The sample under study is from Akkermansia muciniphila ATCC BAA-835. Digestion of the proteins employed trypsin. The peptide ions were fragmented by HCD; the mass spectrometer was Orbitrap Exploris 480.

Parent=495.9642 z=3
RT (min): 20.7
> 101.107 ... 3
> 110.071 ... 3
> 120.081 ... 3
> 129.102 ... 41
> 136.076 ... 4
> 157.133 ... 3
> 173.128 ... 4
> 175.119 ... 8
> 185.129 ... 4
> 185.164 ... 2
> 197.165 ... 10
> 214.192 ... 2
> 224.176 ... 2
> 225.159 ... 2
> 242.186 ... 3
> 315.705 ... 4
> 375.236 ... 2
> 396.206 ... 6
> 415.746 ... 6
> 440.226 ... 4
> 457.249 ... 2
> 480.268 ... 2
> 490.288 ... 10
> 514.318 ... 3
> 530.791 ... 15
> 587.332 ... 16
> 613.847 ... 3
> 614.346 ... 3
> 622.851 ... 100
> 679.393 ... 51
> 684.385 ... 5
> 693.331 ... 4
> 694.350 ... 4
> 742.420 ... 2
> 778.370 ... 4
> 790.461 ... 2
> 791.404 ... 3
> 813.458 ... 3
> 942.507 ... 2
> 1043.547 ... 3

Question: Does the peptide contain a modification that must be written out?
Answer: No.

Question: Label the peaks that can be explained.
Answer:
ion	m/z
a1	101.107
int IA-CO	157.133
y1	175.119
int IA	185.129
a2	214.192
b2-H2O	224.176
b2-NH3	225.159
b2	242.186
y5^2+	315.705
y7^2+	415.746
y8^2+	480.268
precursor-NH3^3+	490.288
y9^2+	530.791
y10^2+	587.332
y11-H2O^2+	613.847
y11-H2O^2+ 13C	614.346
y11^2+	622.851
y12^2+	679.393
y6-NH3	742.420
y7-NH3	813.458
y8-NH3	942.507
y9-NH3	1043.547

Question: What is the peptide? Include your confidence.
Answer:
- KIALTEAEVSLRR, probability 0.99

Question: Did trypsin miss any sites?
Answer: 2 missed, following K1 and R12.

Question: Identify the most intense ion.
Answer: The signal at m/z 622.851 is annotated y11^2+: the last 11 residues (ALTEAEVSLRR), charge 2+.

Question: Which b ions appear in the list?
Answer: b2.

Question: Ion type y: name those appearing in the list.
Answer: y1, y5, y7, y8, y9, y10, y11 and y12.